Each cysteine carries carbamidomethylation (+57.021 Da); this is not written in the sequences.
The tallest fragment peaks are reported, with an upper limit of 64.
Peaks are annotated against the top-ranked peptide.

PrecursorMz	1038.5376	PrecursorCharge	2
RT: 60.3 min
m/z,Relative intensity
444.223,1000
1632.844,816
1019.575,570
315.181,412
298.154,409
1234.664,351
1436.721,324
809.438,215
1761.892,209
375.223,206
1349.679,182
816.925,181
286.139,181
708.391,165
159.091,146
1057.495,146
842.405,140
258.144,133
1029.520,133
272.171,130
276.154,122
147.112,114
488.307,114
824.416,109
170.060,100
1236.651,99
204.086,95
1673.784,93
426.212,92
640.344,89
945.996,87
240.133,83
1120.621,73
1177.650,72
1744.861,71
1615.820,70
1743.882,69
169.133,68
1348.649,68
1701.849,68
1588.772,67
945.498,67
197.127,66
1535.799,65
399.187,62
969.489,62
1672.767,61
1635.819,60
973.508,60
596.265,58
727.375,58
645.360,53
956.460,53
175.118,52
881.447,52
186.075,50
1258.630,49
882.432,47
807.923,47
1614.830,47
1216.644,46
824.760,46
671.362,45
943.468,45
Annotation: y(1) +K 147.11, y(2) +E 276.15, y(3) +V 375.22, y(4) +I 488.31, y(6) +GY 708.39, y(7) +T 809.44, y(9) +PI 1019.58, y(10) +T 1120.62, y(11) +G 1177.65, y(12) +G 1234.66, y(14) +SD 1436.72, y(15) +V 1535.80, y(16) +P 1632.84, y(16)++ 816.93, y(17) +E 1761.89, y(17)++ 881.45, y(18)++ +K 945.50, b(2) +WK 315.18, b(3) +E 444.22, b(5) +PV 640.34, b(6) +S 727.38, b(7) +D 842.41, b(10) +GGT 1057.50, b(15) 1588.77, b(16) +I 1701.85, y(2)-H2O 258.14, y(12)-H2O 1216.64, y(16)-H2O 1614.83, y(16)-NH3 1615.82, y(16)-H2O++ 807.92, y(17)-H2O 1743.88, y(17)-NH3 1744.86, b(2)-NH3 298.15, b(3)-H2O 426.21, parent-H2O++ 1029.52, int(PV-CO) 169.13, int(PV) 197.13, int(PVSD) 399.19, int(PITGYI) 645.36, imm W 159.09, y(18)++ isotope 946.00
Call: WKEPVSDGGTPITGYIVEK, probability 99%
PTMs: none | Formula: C95H146N22O30 | Explained intensity: 80% | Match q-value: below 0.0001 | Observed mass: 2075.061 Da | Order taken from the database: P11-I12, G14-Y15

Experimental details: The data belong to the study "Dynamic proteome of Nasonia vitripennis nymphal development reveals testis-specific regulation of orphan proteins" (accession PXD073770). The analysed material came from Nasonia vitripennis. Proteins were cut into peptides with trypsin. Acquisition instrument: Q Exactive HF.